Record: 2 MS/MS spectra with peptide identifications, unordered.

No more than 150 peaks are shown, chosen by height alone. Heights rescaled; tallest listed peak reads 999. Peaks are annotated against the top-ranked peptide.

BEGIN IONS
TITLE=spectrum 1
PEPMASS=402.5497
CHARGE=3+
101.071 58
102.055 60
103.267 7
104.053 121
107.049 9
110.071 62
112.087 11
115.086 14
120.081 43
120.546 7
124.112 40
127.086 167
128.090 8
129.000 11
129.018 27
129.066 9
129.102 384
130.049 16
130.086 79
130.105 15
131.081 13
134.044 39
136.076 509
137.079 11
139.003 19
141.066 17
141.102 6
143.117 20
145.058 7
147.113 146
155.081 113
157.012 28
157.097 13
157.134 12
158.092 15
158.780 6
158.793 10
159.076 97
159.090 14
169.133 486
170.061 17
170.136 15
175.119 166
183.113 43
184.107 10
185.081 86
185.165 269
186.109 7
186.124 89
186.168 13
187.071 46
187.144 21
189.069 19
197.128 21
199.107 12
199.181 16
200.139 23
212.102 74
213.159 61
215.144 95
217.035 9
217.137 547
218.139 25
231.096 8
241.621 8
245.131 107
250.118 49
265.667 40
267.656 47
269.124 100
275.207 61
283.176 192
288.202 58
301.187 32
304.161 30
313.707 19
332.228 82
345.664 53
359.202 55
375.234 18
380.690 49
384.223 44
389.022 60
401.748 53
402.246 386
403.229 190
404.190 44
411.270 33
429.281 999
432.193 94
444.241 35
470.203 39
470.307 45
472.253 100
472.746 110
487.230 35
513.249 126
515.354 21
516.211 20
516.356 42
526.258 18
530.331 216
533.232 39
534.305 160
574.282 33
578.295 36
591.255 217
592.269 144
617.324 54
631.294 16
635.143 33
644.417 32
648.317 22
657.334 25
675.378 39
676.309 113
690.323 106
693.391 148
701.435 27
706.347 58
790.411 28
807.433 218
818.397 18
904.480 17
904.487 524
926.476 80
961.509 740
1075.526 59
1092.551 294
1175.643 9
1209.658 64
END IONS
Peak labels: y1 +K 147.11, y2 +K 275.21, y3 +G 332.23, y4 +P 429.28, y4^2 215.14, y5 +T 530.33, y5^2 265.67, y6 +Y 693.39, y7 +N 807.43, y8 +P 904.49, y9 +G 961.51, y10 +M 1092.55, b2 +IM 245.13, b5 +GPN 513.25, b6 +Y 676.31, y1-H2O 129.10, y1-NH3 130.09, y4-H2O 411.27, y6-H2O 675.38, y7-NH3 790.41, y9-H2O^2 472.25, y9-NH3^2 472.75, y10-NH3 1075.53, a2 217.14, a6 648.32, GP-CO internal 127.09, GP internal 155.08, PN-CO internal 184.11, GK internal 186.12, MG internal 189.07, TP internal 199.11, PN internal 212.10, GPN internal 269.12, PGK internal 283.18, TPGK internal 384.22, immonium M 104.05, immonium Y 136.08, GP-CO internal M+1 128.09, y1-H2O M+1 130.11, immonium Y M+1 137.08, a2 M+1 218.14
Candidates, best first:
#1 IMGPNYTPGKK | 99%
Molecular formula: C54H88N14O15S | Theoretical neutral mass: 1204.6274 Da | Error: -0.1 ppm | Matched intensity: 59% | From protein: Elongation factor 2 (EEF2, P13639) | Residues the ladder does not order: none

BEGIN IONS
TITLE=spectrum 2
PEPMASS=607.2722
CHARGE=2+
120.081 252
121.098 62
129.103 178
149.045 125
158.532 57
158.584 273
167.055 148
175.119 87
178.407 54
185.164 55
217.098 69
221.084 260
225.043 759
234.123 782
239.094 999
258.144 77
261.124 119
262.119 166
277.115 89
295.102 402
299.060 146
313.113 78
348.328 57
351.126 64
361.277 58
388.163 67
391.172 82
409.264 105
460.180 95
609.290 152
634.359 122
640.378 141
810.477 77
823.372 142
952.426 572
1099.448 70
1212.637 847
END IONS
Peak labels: y5 609.29, y8 +EDV 952.43, b2 +NF 262.12, b7 823.37, y1-H2O 129.10, y2-H2O 258.14, a2 234.12, immonium F 120.08
Candidates, best first:
#1 NFEDVAFDEK | 90%
Molecular formula: C54H76N12O20 | Theoretical neutral mass: 1212.5299 Da | Error: -0.0 ppm | Matched intensity: 29% | From protein: Protein disulfide-isomerase (P4HB, P07237) | Residues the ladder does not order: N1-F2, E3-V5, A6-F7, D8-K10

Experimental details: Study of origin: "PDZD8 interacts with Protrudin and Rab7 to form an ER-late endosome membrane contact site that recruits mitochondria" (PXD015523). The sample is from Homo sapiens. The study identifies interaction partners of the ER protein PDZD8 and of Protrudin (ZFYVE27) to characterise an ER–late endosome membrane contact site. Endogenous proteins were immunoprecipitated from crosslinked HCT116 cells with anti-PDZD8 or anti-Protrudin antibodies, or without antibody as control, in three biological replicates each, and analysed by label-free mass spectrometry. Sample details: strain: HCT116; material: cells; treatment: DSP crosslinking; extract: immunoprecipitation, on-bead tryptic digest. Protein digestion was performed with trypsin. The peptides were measured on Q Exactive Plus. These are deconvoluted peaks, so an ion of higher charge, the precursor included, can appear at its 1+ m/z.